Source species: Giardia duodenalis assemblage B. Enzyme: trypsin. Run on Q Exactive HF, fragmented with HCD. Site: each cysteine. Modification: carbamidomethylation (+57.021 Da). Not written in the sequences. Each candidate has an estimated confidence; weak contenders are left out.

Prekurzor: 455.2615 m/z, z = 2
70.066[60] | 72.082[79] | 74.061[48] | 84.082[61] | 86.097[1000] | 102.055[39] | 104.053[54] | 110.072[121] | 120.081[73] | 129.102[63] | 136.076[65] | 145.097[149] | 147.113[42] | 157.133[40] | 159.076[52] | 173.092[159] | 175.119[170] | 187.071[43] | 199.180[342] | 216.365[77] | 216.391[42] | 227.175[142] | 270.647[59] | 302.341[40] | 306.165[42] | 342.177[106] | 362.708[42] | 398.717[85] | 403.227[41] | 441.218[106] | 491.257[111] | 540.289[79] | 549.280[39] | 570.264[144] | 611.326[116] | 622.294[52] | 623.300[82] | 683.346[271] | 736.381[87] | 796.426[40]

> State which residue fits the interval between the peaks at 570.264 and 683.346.
With a residue mass of 113.084, leucine or isoleucine (L/I) matches the gap of 113.082.

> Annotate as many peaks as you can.
m/z 86.097: L/I immonium
m/z 102.055: E immonium
m/z 110.072: H immonium
m/z 175.119: y1
m/z 199.180: a2
m/z 227.175: b2
m/z 342.177: y5 2+
m/z 398.717: y6 2+
m/z 441.218: y3
m/z 570.264: y4
m/z 683.346: y5
m/z 796.426: y6

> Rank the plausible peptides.
LLLEHER
P(correct): 0.99
Alternatives: n/a

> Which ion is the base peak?
Ion L/I immonium is the peak at m/z 86.097: the immonium ion of leucine or isoleucine.